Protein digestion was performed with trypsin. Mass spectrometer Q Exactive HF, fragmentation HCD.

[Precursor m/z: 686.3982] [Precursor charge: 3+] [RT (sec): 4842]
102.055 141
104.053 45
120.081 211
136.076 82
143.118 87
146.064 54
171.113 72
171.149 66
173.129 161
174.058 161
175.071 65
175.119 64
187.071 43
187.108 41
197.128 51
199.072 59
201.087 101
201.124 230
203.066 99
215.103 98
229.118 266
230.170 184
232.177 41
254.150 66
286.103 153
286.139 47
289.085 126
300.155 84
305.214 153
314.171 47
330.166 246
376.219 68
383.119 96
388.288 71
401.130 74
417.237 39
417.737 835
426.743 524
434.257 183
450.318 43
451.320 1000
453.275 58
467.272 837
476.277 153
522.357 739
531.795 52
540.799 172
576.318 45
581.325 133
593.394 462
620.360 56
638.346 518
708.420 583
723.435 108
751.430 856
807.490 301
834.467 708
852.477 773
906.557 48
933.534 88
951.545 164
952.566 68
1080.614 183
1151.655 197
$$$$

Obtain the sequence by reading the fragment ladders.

The 3+ precursor at m/z 686.3982 corresponds to a neutral mass of 2056.173 Da.

Reading the y ions from the C-terminus, with water plus a proton (19.018) as the start:
y1 451.320: +432.302 = K(+304.21)
y2 522.357: +71.037 = A
y3 593.394: +71.037 = A
y4 708.420: +115.026 = D
y5 807.490: +99.070 = V
y6 906.557: +99.067 = V
Final y -> MH+: 1150.62 = an open gap

The b ladder begins at 1.007 (a proton) and is read from the N-terminus:
b1 434.257: +433.250 = E with the terminal +304.21
b2 581.325: +147.068 = F
b3 638.346: +57.021 = G
b4 751.430: +113.084 = L/I
b5 852.477: +101.047 = T
b6 951.545: +99.068 = V

Across the two ladders, b 951.545 to the complement of y 906.557: 200.09 = a gap (could be A + E, in either order)

Reading, N- to C-terminus: [TMTpro]-EFGLTV[200.09 Da]VVDAAK[TMTpro] (unresolved stretches are given as masses). Each L may be isoleucine.

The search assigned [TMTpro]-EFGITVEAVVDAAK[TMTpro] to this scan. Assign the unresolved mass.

200.09: EA, 200.080 by calculation
The peptide's calculated mass is 2056.170 Da.

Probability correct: 0.99
Labelled peaks: 102.055 -> Imm-E, 120.081 -> Imm-F, 143.118 -> internal GI-CO, 171.113 -> internal GI, 173.129 -> internal TV-CO, 187.071 -> internal DA, 187.108 -> internal VD-CO, 201.087 -> internal EA, 201.124 -> internal TV, 215.103 -> internal VD, 229.118 -> internal VE, 286.139 -> internal VDA, 300.155 -> internal VEA, 305.214 -> cleaved tag, 314.171 -> internal VVD, 330.166 -> internal TVE, 434.257 -> b1, 451.320 -> y1, 522.357 -> y2, 581.325 -> b2, 593.394 -> y3, 638.346 -> b3, 708.420 -> y4, 723.435 -> a4, 751.430 -> b4, 807.490 -> y5, 834.467 -> b5-H2O, 852.477 -> b5, 906.557 -> y6, 933.534 -> b6-H2O, 951.545 -> b6